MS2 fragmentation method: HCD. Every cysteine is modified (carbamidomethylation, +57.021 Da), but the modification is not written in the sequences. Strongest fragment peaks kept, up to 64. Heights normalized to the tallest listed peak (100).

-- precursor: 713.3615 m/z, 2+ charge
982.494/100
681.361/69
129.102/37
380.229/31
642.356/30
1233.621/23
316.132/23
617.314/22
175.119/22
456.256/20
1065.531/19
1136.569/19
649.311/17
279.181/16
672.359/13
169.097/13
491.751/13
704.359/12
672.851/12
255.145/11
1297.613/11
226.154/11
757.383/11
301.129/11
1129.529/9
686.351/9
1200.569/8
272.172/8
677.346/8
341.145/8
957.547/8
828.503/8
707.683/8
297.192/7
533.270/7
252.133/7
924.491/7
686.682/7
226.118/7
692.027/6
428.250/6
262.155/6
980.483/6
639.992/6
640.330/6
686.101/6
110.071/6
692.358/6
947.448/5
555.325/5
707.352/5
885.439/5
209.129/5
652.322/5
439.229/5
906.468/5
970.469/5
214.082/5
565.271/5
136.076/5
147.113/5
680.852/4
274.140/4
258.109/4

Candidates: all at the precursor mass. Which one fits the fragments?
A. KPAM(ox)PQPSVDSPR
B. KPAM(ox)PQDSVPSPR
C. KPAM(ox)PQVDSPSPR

KPAM(ox)PQDSVPSPR, option B. Matched b and y ions stand at 13 for A, 17 for B and 15 for C.

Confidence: confident, 99%
Fragment assignments: 169.097 is PA internal, 175.119 is y1+, 209.129 is b2-NH3+, 226.118 is PQ internal, 226.154 is b2+, 255.145 is y2-NH3+, 272.172 is y2+, 279.181 is b3-H2O+, 297.192 is b3+, 316.132 is PAM(ox) internal, 341.145 is PQD internal, 380.229 is b4-CH4SO+, 439.229 is y4-NH3+, 456.256 is y4+, 491.751 is y9++, 533.270 is y10-CH4SO++, 555.325 is y5+, 565.271 is y10++, 617.314 is y12-CH4SO++, 642.356 is y6+, 649.311 is y12++, 681.361 is prec-CH4SO++, 704.359 is prec-H2O++, 757.383 is y7+, 885.439 is y8+, 906.468 is b9-CH4SO+, 970.469 is b9+, 982.494 is y9+, 1065.531 is y10-CH4SO+, 1129.529 is y10+, 1136.569 is y11-CH4SO+, 1200.569 is y11+, 1233.621 is y12-CH4SO+, 1297.613 is y12+